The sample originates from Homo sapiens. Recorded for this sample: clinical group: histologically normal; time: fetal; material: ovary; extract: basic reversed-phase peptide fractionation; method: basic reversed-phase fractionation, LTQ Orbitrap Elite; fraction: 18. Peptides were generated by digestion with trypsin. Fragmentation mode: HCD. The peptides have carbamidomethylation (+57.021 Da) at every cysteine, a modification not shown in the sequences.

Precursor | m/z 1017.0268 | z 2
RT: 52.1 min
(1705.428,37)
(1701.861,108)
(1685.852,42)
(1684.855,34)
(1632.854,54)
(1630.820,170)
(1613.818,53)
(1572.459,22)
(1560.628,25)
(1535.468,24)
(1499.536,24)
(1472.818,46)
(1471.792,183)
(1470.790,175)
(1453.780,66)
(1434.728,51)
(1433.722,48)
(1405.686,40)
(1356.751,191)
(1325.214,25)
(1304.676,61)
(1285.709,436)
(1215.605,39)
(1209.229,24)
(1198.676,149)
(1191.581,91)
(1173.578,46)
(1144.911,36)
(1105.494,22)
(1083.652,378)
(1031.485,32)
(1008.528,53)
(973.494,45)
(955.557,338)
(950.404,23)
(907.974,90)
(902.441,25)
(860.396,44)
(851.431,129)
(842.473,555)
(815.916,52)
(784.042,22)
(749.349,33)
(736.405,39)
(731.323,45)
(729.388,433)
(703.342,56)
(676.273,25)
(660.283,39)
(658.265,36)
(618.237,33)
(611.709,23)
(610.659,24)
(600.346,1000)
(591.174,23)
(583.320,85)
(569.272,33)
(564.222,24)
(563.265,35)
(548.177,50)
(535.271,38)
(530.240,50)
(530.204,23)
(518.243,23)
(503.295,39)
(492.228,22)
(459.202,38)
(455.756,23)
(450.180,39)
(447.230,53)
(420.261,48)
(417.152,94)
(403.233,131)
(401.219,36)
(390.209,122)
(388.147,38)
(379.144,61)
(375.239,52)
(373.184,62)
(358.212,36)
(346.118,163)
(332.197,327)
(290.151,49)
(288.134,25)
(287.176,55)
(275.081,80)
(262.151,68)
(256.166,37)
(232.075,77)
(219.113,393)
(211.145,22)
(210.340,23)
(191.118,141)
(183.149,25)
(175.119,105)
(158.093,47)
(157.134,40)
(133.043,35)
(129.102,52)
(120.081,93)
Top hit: FALACNASDKIIEPIQSR
How sure: 0.99
Competing matches: n/a
Mods: only the fixed ones
Monoisotopic mass: 2032.0412 Da
Precursor mass error: -1.0 ppm
From protein: Replication factor C subunit 2 (RFC2, P35250)
Protein's organism: Homo sapiens
Neutral mass: 2032.039 Da
Residues whose order the peaks leave open: F1-A2
Matched peaks: [(175.119, "y1 +R"), (262.151, "y2 +S"), (390.209, "y3 +Q"), (503.295, "y4 +I"), (600.346, "y5 +P"), (729.388, "y6 +E"), (842.473, "y7 +I"), (955.557, "y8 +I"), (1083.652, "y9 +K"), (1198.676, "y10 +D"), (1285.709, "y11 +S"), (1356.751, "y12 +A"), (1470.790, "y13 +N"), (1630.820, "y14 +C"), (815.916, "y14 2+"), (1701.861, "y15 +A"), (851.431, "y15 2+"), (907.974, "y16 2+ +L"), (219.113, "b2 +FA"), (332.197, "b3 +L"), (403.233, "b4 +A"), (563.265, "b5 +C"), (950.404, "b9"), (1191.581, "b11 +KI"), (1304.676, "b12 +I"), (158.093, "y1-NH3"), (373.184, "y3-NH3"), (583.320, "y5-NH3"), (660.283, "b6-NH3"), (731.323, "b7-NH3"), (1173.578, "b11-H2O"), (191.118, "a2"), (375.239, "a4"), (535.271, "a5"), (183.149, "internal PI-CO"), (211.145, "internal PI"), (232.075, "internal AC"), (256.166, "internal ALA"), (275.081, "internal CN"), (346.118, "internal ACN"), (388.147, "internal NASD"), (417.152, "internal ACNA"), (459.202, "internal LACN"), (120.081, "imm. F"), (133.043, "imm. C(cam)"), (1471.792, "y13 M+1")]